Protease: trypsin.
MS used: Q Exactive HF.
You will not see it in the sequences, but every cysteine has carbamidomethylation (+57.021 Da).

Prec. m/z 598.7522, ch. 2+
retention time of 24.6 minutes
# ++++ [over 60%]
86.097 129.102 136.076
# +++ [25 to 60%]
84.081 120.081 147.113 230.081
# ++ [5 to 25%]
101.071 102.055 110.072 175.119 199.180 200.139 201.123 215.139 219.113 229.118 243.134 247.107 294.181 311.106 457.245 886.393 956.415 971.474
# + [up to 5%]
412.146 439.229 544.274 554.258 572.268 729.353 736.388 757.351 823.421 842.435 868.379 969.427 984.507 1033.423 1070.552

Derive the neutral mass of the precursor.
1195.490 Da, found by subtracting 1.00728 from the m/z and multiplying the difference by 2.

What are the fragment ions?
imm(Y) (136.076) | y1-H2O (129.102) | imm(K-NH3) (84.081) | y1 (147.113) | imm(F) (120.081) | b2-CH4SO (247.107) | imm(E) (102.055) | y7 (886.393) | y2 (294.181) | y3 (457.245) | b2 (311.106) | y6 (757.351) | y4 (572.268) | y8-CH4SO (969.427) | y4-H2O (554.258) | y8 (1033.423) | y7-H2O (868.379)

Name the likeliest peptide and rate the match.
YM(ox)ENADYFK
Match probability: 0.98
Other contenders: n/a

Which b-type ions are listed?
b2.

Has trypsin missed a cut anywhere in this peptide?
No, none.

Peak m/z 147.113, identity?
m/z 147.113 is labelled y1, which refers to the last residue (K), charge 1+.